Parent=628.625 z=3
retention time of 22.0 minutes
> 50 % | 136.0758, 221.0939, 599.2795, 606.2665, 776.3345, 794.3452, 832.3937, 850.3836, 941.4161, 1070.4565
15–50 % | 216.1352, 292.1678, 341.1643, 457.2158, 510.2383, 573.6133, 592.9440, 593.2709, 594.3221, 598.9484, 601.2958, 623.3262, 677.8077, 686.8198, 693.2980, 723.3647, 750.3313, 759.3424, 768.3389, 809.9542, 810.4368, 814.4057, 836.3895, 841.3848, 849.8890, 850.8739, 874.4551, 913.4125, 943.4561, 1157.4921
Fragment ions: 136.0758 = Imm-Y | 216.1352 = int. SK | 221.0939 = y(2)+ | 292.1678 = int. YK | 510.2383 = int. SYKM | 599.2795 = y(5)+ | 606.2665 = b(5)+ | 677.8077 = b(12)-H2O++ | 686.8198 = b(12)++ | 693.2980 = b(6)+ | 759.3424 = b(13)-H2O++ | 768.3389 = b(13)++ | 776.3345 = b(7)-H2O+ | 794.3452 = b(7)+ | 814.4057 = y(7)+ | 832.3937 = b(14)++ | 941.4161 = b(8)+ | 943.4561 = y(8)+ | 1070.4565 = b(9)+ | 1157.4921 = b(10)+
Candidate: YNRGDSTFESKSYKMA
Assignment confidence: 99%
Mods: none
Elemental formula: C81H122N22O28S
Calculated monoisotopic mass: 1882.8520 Da
Cleavages seen: 10 of 15
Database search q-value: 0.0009
Taxon: Homo sapiens
Neutral mass: 1882.853 Da

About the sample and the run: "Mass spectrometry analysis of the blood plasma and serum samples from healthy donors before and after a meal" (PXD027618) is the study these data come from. Organism: Homo sapiens. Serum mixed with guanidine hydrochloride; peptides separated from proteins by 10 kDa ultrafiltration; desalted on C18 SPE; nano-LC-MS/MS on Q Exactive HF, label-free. No digest: the peptides were measured without adding a protease. Spectra from Q Exactive HF.